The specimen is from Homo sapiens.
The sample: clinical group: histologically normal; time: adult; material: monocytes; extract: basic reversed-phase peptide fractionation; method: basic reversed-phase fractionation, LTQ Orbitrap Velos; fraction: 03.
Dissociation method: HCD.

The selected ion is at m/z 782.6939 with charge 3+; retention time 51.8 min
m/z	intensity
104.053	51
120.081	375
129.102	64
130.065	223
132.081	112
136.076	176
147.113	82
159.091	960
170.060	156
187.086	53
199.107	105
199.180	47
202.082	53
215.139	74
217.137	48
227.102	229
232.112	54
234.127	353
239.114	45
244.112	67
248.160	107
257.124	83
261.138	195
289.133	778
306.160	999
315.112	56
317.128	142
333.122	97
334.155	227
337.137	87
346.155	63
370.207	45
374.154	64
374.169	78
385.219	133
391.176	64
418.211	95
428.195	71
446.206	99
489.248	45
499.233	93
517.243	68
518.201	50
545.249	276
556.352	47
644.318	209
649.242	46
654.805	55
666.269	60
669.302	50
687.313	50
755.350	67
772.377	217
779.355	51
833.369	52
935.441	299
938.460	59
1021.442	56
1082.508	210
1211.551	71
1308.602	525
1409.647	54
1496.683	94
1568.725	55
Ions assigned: 306.160 (a2) | 159.091 (W immonium) | 1308.602 (y10) | 120.081 (F immonium) | 935.441 (y7) | 545.249 (y4) | 227.102 (internal PE) | 334.155 (b2) | 772.377 (y6) | 1082.508 (y8) | 644.318 (y5) | 136.076 (Y immonium) | 385.219 (y3) | 248.160 (y2) | 199.107 (internal TP) | 333.122 (internal GGSM) | 1496.683 (y12) | 147.113 (y1) | 374.169 (internal PEF) | 1211.551 (y9) | 755.350 (y6-NH3) | 129.102 (y1-H2O) | 391.176 (b3) | 666.269 (b6) | 654.805 (y10^2) | 1409.647 (y11) | 202.082 (internal GGS) | 779.355 (b7) | 104.053 (M immonium) | 239.114 (internal HT)
Likeliest peptide: WFGGSMLASTPEFYQVC(cam)HTK
Conf.: high
Next best: none
Modifications: carbamidomethylation on C17 | Formula: C107H152N26O30S2 | Calculated monoisotopic mass: 2345.0609 Da | Share of listed intensity explained: 62% | Bond coverage: 16 of 19 | Order not shown by the fragments: W1-F2, G4-M6